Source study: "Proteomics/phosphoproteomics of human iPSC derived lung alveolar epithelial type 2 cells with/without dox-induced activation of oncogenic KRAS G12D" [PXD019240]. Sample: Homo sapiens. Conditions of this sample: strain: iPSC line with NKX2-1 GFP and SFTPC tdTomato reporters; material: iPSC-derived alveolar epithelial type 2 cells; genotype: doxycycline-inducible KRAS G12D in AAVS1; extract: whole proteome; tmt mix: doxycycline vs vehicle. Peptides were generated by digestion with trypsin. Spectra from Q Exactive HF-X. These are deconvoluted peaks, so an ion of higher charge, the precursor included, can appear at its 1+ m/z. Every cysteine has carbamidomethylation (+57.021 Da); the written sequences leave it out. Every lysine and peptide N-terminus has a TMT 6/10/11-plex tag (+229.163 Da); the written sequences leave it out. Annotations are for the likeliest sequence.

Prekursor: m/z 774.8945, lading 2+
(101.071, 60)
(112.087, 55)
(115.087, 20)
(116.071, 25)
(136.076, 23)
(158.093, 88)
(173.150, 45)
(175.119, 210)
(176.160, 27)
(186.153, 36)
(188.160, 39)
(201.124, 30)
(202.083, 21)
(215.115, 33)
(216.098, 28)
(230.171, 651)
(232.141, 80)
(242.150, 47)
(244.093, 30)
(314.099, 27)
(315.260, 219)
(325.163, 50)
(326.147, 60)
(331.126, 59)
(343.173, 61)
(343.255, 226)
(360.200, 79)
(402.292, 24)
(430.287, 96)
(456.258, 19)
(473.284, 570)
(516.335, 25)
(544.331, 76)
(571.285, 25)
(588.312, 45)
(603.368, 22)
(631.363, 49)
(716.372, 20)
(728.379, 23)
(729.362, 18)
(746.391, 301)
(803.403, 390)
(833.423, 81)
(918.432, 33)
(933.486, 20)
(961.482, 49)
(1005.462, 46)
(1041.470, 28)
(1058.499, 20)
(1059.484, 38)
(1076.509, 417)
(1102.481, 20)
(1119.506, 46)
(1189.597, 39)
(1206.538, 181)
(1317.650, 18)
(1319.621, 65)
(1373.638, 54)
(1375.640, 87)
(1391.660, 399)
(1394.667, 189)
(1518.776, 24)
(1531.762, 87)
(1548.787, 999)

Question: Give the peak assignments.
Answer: 101.071 = Imm-Q | 112.087 = Imm-R-NH3 | 158.093 = y1-NH3 | 175.119 = y1 | 202.083 = int. SN | 215.115 = y2-NH3 | 216.098 = int. SQ | 230.171 = intact tag | 232.141 = y2 | 242.150 = int. IQ | 244.093 = int. QD | 315.260 = a1 | 331.126 = int. DSQ | 343.173 = y3-NH3 | 343.255 = b1 | 360.200 = y3 | 402.292 = a2 | 430.287 = b2 | 456.258 = y4-NH3 | 473.284 = y4 | 516.335 = a3 | 544.331 = b3 | 571.285 = y5-NH3 | 588.312 = y5 | 603.368 = a4 | 631.363 = b4 | 716.372 = y6 | 728.379 = b5-H2O | 729.362 = b5-NH3 | 746.391 = b5 | 803.403 = y7 | 833.423 = b6 | 918.432 = y8 | 933.486 = a7 | 961.482 = b7 | 1005.462 = y9 | 1058.499 = b8-H2O | 1059.484 = b8-NH3 | 1076.509 = b8 | 1102.481 = y10-NH3 | 1119.506 = y10 | 1189.597 = b9 | 1206.538 = y11 | 1317.650 = b10 | 1548.787 = prec

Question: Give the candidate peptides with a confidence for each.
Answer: LSNSDSQDIQGR
Match confidence: high, 99%
Next best: -

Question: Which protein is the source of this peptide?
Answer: TRAF-type zinc finger domain-containing protein 1 (TRAFD1, O14545), residues 486 to 497.

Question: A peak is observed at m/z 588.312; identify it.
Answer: That's y5 at m/z 588.312, in other words the last 5 residues (DIQGR), charge 1+.

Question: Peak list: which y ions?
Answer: y1, y2, y3, y4, y5, y6, y7, y8, y9, y10 and y11.